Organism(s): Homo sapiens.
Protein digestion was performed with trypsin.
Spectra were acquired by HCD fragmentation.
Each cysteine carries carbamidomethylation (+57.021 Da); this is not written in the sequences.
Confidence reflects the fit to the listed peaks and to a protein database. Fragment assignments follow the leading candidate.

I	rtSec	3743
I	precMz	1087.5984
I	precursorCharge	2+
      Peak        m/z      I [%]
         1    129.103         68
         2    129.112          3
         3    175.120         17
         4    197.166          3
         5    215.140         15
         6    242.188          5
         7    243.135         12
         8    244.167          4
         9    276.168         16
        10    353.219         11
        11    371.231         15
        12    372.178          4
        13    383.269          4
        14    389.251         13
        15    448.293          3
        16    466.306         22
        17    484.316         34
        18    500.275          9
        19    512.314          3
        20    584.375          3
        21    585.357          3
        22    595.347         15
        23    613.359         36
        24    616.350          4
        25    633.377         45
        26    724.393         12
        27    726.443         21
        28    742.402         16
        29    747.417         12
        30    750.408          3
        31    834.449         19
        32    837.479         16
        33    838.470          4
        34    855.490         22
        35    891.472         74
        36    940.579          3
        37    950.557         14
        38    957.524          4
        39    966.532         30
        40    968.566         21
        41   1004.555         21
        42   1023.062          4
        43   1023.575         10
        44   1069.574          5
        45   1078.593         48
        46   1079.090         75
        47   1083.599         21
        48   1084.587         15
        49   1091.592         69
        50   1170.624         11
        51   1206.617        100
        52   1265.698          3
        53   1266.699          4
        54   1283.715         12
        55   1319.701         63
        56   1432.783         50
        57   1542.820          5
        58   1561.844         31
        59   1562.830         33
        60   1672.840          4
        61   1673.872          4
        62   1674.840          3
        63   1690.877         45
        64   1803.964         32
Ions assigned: y1 +R 175.120, y2 +T 276.168, y3 +L 389.251, y5 +PF 633.377, y6 +N 747.417, y7 +S 834.449, y8 +G 891.472, y9 +L 1004.555, y10 +S 1091.592, y11 +D 1206.617, y12 +I 1319.701, y13 +L 1432.783, y14 +E 1561.844, y15 +E 1690.877, y16 +L 1803.964, y17 2+ +K 966.532, y18 2+ +I 1023.062, b2 +EI 243.135, b3 +K 371.231, b4 +L 484.316, b5 +E 613.359, b6 +E 742.402, b7 +L 855.490, b8 +I 968.566, b9 +D 1083.599, b10 +S 1170.624, b11 +L 1283.715, y5-NH3 616.350, y17-H2O 2+ 957.524, b3-H2O 353.219, b4-H2O 466.306, b5-H2O 595.347, b6-H2O 724.393, b7-H2O 837.479, b8-H2O 950.557, b11-H2O 1265.698, b11-NH3 1266.699, a2 215.140, a8 940.579, p-H2O 2+ 1078.593, p-NH3 2+ 1079.090, int(IK) 242.188, int(LEE) 372.178, int(KLEE) 500.275
Possible identities:
* EIKLEELIDSLGSNPFLTR (confidence 99%)
Chemical formula: C97H160N24O32 | Precursor error: +8.8 ppm | Bonds covered: 17 of 18 | From protein: HAUS augmin-like complex subunit 6 (HAUS6, Q7Z4H7) | Residues: 560-578 | Taxon: Homo sapiens